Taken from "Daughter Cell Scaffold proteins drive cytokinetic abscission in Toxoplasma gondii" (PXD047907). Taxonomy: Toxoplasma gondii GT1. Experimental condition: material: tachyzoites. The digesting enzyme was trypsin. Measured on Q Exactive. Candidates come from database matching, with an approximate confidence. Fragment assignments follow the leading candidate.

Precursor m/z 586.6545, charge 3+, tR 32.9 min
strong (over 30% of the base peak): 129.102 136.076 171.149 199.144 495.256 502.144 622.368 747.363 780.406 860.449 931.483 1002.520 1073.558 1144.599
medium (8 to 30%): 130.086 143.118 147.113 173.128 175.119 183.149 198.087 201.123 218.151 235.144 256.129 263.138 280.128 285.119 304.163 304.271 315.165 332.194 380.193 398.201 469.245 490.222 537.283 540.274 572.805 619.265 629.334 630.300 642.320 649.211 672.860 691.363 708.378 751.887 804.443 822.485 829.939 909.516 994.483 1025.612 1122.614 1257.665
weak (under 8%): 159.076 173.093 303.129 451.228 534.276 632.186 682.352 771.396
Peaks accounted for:
175.119  y(1)+
304.163  y(2)+
490.222  y(4)+
619.265  y(5)+
747.363  y(6)+
860.449  y(7)+
931.483  y(8)+
1002.520  y(9)+
1073.558  y(10)+
537.283  y(10)++
1144.599  y(11)+
572.805  y(11)++
1257.665  y(12)+
672.860  y(13)++
708.378  y(14)++
751.887  y(15)++
780.406  y(16)++
829.939  y(17)++
199.144  b(2)+
771.396  y(16)-H2O++
171.149  a(2)+
159.076  int SA
173.128  int SL-CO
201.123  int SL
303.129  int GSAS
315.165  int KEG
Rank 1: VVGSASLAAAALKEGEER
Chance of being right: 0.99
Calculated monoisotopic mass: 1756.9319 Da | Mass error: +5.5 ppm | Bond coverage: 16 of 17 | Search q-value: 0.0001 | Observed mass: 1756.942 Da | Order not shown by the fragments: G15-E16